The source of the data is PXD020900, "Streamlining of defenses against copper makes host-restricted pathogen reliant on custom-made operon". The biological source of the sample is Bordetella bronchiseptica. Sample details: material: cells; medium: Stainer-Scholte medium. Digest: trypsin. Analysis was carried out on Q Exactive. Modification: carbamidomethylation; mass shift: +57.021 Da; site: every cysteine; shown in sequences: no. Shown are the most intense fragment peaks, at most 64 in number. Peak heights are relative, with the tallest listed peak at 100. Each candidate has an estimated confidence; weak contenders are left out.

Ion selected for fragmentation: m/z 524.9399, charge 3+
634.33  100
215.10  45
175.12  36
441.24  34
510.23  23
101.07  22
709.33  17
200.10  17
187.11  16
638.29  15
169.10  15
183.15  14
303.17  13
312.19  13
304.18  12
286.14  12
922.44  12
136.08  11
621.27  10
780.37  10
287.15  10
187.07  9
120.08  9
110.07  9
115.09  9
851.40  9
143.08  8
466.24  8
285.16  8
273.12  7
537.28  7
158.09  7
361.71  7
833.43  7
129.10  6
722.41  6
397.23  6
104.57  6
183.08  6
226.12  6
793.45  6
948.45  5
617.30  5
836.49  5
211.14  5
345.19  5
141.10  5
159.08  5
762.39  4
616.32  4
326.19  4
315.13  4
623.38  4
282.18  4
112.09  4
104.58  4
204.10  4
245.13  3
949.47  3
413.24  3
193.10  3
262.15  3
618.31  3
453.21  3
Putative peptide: FRHPLAAAAQGYDR
Posterior probability: 99%
Mods: none
Calculated monoisotopic mass: 1571.7957 Da
Matched intensity: 43%
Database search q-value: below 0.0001
Protein match: Isoleucine--tRNA ligase (ileS, Q7WKD5)
Location: 305-318
Precursor neutral mass: 1571.798 Da
Residues the ladder does not order: F1-R2, P4-L5, Y12-D13
What each peak is: 175.12 [y1] | 453.21 [y3] | 510.23 [y4] | 638.29 [y5] | 709.33 [y6] | 780.37 [y7] | 851.40 [y8] | 922.44 [y9] | 304.18 [b2] | 441.24 [b3] | 326.19 [b5++] | 722.41 [b6] | 361.71 [b6++] | 793.45 [b7] | 397.23 [b7++] | 158.09 [y1-NH3] | 273.12 [y2-NH3] | 621.27 [y5-NH3] | 287.15 [b2-NH3] | 413.24 [a3] | 282.18 [int PLA] | 285.16 [int AAAA] | 101.07 [immonium Q] | 110.07 [immonium H] | 112.09 [immonium R-NH3] | 120.08 [immonium F] | 136.08 [immonium Y]